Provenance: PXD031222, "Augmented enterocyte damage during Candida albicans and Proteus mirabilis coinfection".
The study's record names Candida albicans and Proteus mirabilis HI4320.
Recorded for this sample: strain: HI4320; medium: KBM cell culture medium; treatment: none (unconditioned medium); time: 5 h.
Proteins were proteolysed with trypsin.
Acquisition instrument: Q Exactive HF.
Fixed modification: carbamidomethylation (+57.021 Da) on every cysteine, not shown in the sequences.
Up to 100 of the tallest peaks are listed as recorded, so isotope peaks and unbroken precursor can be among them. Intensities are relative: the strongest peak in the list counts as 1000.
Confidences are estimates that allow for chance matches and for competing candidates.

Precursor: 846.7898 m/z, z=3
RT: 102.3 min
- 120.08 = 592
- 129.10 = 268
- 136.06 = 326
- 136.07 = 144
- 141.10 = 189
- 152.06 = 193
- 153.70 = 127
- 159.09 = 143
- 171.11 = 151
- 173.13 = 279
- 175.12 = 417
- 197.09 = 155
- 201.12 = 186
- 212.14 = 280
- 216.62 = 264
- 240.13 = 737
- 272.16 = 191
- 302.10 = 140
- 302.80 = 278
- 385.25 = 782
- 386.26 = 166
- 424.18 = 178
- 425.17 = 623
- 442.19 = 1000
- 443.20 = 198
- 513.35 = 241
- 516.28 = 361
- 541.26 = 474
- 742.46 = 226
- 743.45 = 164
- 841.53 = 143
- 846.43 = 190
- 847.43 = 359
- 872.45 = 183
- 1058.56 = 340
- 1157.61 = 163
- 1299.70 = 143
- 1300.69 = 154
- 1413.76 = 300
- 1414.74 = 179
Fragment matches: 175.12 = y1 | 385.25 = y3 | 513.35 = y4 | 742.46 = y6 | 841.53 = y7 | 1299.70 = y11 | 1413.76 = y12 | 240.13 = b2 | 442.19 = b4 | 541.26 = b5 | 424.18 = b4-18 | 425.17 = b4-17 | 212.14 = a2 | 171.11 = VA internal | 173.13 = TV-28 internal | 201.12 = TV internal | 272.16 = TVA internal | 386.26 = y3 iso1 | 443.20 = b4 iso1 | 1300.69 = y11 iso1
Candidate: [Delta:H(2)C(2)]-VNSDVLTVATVNSQDQVTQKPLR
ID confidence: low, 40%
Alternative assignments: none of these [low, 60%]